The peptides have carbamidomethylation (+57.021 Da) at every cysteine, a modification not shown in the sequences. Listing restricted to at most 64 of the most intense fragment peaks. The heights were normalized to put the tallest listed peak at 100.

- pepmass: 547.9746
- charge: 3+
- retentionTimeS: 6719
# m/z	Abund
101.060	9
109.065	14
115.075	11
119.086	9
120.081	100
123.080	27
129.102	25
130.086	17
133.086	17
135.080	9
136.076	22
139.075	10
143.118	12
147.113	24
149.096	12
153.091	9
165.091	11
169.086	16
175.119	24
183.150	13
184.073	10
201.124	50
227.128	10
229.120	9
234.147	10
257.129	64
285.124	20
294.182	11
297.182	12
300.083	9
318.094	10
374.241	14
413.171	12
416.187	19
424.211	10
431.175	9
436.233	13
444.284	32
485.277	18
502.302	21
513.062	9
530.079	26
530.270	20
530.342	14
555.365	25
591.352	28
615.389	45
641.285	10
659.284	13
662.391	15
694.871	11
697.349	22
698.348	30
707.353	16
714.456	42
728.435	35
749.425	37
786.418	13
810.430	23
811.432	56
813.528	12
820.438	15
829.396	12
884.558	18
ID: DLDDSLVAVVIQNLK - 0.99
PTMs: none
Molecular formula: C72H124N18O25
Theoretical neutral mass: 1640.8985 Da
Precursor error: +2.1 ppm
Explained intensity: 27%
Bonds covered: 9 of 14
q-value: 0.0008
Protein match: Rhodanese domain-containing protein (KIW84_052980, A0A9D4WRC5)
Protein's organism: Pisum sativum
Neutral mass: 1640.902 Da
Residues whose order the peaks leave open: D1-L2, D3-L6, N13-L14
Fragment annotation: y(1)-H2O+ = 129.10, y(1)-NH3+ = 130.09, y(1)+ = 147.11, a(2)+ = 201.12, b(2)+ = 229.12, int. DDS-H2O = 300.08, int. DDS = 318.09, y(3)+ = 374.24, y(4)-NH3+ = 485.28, y(4)+ = 502.30, y(5)+ = 615.39, b(6)-H2O+ = 641.29, b(6)+ = 659.28, y(6)+ = 714.46, y(7)+ = 813.53, b(8)+ = 829.40, y(8)+ = 884.56

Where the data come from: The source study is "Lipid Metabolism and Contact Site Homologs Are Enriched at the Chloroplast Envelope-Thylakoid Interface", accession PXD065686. Taxonomy: Lathyrus oleraceus. The sample: material: chloroplast membrane fraction; extract: sucrose gradient membrane fraction, in-gel tryptic digest. Protein digestion was performed with trypsin. Spectra from Orbitrap Eclipse.